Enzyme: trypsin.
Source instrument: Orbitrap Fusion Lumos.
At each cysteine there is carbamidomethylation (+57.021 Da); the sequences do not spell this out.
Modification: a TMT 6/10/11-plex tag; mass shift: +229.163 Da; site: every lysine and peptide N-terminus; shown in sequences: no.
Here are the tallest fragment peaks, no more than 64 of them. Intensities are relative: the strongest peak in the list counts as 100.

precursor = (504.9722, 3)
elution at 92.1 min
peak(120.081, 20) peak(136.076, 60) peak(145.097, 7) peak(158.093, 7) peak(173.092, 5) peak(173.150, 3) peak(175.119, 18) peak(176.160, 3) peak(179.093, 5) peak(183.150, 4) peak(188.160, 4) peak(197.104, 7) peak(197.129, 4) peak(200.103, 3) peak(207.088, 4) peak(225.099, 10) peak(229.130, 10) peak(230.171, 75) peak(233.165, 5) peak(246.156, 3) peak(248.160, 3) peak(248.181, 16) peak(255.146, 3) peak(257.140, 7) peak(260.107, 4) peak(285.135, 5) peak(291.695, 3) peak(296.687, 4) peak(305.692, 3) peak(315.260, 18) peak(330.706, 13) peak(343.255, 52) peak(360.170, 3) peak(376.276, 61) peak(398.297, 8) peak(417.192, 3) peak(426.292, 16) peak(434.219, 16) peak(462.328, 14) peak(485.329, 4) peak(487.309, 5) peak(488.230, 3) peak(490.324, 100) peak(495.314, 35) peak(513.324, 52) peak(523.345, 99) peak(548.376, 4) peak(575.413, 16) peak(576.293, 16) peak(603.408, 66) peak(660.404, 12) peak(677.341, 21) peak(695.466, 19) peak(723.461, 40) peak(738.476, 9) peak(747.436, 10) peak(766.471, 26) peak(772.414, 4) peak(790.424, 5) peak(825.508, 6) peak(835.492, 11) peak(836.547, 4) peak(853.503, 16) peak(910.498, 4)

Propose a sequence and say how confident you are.
LFIYSHFK (confidence 99%)

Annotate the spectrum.
immonium F at 120.081, immonium Y at 136.076, internal SH-CO at 197.104, internal SH-H2O at 207.088, internal SH at 225.099, intact tag at 230.171, internal HF-CO at 257.140, internal HF at 285.135, a1 at 315.260, y3++ at 330.706, b1 at 343.255, y1 at 376.276, a2 at 462.328, b2 at 490.324, y2 at 523.345, a3 at 575.413, b3 at 603.408, y3 at 660.404, a4 at 738.476, y4 at 747.436, b4 at 766.471, a5 at 825.508, b5-H2O at 835.492, b5 at 853.503, y5 at 910.498

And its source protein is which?
Acyl-CoA-binding protein (Dbi, P31786), residues 26 to 33.